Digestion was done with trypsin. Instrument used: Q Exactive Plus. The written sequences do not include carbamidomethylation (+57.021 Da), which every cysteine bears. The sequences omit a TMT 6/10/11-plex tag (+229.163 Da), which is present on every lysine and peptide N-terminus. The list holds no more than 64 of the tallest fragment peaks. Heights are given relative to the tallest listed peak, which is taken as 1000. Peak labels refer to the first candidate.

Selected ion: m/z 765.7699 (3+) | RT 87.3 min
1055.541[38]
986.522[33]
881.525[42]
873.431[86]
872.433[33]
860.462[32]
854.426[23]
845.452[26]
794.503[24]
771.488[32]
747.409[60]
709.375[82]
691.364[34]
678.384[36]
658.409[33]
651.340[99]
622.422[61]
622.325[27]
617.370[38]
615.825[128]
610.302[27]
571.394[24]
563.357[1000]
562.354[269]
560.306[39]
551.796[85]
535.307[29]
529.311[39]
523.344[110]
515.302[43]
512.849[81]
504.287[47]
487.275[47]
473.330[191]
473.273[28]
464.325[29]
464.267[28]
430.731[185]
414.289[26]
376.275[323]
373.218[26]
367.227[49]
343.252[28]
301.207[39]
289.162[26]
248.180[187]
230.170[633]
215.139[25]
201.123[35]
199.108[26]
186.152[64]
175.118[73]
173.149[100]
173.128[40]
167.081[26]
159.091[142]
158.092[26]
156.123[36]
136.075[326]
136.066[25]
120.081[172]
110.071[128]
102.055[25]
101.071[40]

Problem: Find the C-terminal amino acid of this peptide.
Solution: K = lysine.

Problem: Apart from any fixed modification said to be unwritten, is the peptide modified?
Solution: Negative.

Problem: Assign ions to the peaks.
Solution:
  101.071 Imm-Q
  102.055 Imm-E
  110.071 Imm-H
  120.081 Imm-F
  230.170 whole tag
  367.227 b1
  373.218 b4^2+
  376.275 y1
  430.731 b5^2+
  487.275 b6^2+
  504.287 b2
  523.344 y2
  551.796 b7^2+
  615.825 b8^2+
  617.370 b3
  651.340 b9^2+
  794.503 y5
  860.462 b5
  881.525 y6

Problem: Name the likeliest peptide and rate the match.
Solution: HHLQDLEQALSTAVFK (firm)

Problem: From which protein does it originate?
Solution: Factor XIIa inhibitor (P50448), residues 339 to 354; number of other genes with the same peptide: 1.